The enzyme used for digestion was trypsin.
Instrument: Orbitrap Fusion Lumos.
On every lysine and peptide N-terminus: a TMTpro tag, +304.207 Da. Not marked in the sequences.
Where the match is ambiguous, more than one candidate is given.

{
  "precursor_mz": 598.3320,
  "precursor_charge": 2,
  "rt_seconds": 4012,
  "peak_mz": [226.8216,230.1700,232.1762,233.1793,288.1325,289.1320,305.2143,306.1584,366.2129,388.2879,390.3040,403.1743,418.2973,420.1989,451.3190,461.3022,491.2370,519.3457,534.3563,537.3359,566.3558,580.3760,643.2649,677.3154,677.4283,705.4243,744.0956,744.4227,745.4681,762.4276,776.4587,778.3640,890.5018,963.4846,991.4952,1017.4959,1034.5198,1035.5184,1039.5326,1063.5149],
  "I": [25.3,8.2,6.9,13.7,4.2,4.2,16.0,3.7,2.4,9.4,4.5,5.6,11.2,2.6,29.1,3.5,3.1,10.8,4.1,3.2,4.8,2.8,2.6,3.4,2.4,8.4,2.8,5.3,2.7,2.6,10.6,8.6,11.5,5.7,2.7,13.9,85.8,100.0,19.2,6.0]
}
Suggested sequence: LTWANMR 0.99
PTMs: only the fixed ones
Calculated monoisotopic mass: 1194.6504 Da
Explained intensity: 23%
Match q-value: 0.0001
Precursor neutral mass: 1194.649 Da
Fragment annotation:
- 289.1320: y2-NH3
- 305.2143: cleaved tag
- 306.1584: y2
- 390.3040: a1
- 403.1743: y3-NH3
- 418.2973: b1
- 420.1989: y3
- 491.2370: y4
- 519.3457: b2
- 677.3154: y5
- 677.4283: a3
- 705.4243: b3
- 776.4587: b4
- 778.3640: y6
- 890.5018: b5